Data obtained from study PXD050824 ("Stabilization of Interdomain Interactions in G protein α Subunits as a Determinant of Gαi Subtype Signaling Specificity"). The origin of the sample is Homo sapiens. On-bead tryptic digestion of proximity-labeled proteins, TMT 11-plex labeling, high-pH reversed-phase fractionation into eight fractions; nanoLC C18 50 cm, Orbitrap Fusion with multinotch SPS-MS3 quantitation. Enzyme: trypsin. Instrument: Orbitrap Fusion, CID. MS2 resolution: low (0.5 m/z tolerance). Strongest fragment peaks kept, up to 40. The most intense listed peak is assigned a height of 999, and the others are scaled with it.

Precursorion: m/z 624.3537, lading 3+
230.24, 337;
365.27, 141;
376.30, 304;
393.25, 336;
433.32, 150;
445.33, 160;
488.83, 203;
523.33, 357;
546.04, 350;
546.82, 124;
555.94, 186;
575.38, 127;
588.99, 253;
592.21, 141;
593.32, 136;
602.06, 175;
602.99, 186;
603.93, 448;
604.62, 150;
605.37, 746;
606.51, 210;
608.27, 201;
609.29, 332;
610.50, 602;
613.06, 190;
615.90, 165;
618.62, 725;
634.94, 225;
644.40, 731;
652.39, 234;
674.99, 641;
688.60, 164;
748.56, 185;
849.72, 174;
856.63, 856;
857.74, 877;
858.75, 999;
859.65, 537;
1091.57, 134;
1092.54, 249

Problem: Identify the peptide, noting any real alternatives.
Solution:
1. (+229.16)-K(+229.16)SNTSNEEFK(+229.16) 0.99

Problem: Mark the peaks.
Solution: 376.30 [y1], 523.33 [y2], 652.39 [y3], 445.33 [b4^2], 488.83 [b5^2], 546.04 [b6^2], 610.50 [b7^2], 674.99 [b8^2], 748.56 [b9^2], 618.62 [parent-18^3]

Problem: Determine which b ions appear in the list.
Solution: b4, b5, b6, b7, b8 and b9.

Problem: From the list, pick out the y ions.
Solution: y1, y2 and y3.

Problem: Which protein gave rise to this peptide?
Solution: Actin remodeling regulator NHS (NHS, Q6T4R5), residues 1509 to 1518.

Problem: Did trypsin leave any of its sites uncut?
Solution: The sequence shows 1: after K1.